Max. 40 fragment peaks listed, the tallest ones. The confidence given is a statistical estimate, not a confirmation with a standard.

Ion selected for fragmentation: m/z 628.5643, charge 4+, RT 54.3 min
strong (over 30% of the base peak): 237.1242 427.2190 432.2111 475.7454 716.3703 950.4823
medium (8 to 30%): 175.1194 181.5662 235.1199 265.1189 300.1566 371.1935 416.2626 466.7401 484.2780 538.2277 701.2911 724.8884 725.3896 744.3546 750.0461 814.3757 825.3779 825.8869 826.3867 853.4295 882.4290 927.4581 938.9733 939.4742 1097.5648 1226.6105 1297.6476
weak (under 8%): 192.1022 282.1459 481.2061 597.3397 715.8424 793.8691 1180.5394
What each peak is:
y1+ 175.12
internal PH 235.12
a2+ 237.12
b2+ 265.12
internal EK(ac)-H2O 282.15
internal EK(ac) 300.16
internal AEK(ac) 371.19
y3+ 416.26
y7++ 427.22
y8-H2O++ 466.74
y8++ 475.75
internal HLDD 481.21
internal AEK(ac)I 484.28
y12++ 715.84
y6+ 716.37
y13++ 744.35
y14++ 825.89
y14++ isotope 826.39
y7+ 853.43
y15++ 882.43
y16++ 938.97
y16++ isotope 939.47
y8+ 950.48
y10+ 1180.54
Best match: TYAEK(ac)ILYGHLDDPHGQDIQR (prob. 0.99)
Theoretical neutral mass: 2510.2190 Da | Precursor error: +3.6 ppm | Backbone bonds with an ion: 12 of 20 | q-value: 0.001 | From protein: Aconitate hydratase, mitochondrial (ACO1, P19414) | Protein positions: 60-80 | Observed mass: 2510.228 Da | Residues whose order the peaks leave open: T1-Y2, A3-K5, H10-L11, G16-D18, I19-Q20

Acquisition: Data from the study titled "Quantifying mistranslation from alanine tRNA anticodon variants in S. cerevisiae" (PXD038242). Sample organism: Saccharomyces cerevisiae. Recorded for this sample: material: cells; medium: medium lacking leucine and uracil. Protein cleavage by trypsin. The mass spectrometer used was Orbitrap Eclipse, with HCD as the fragmentation method.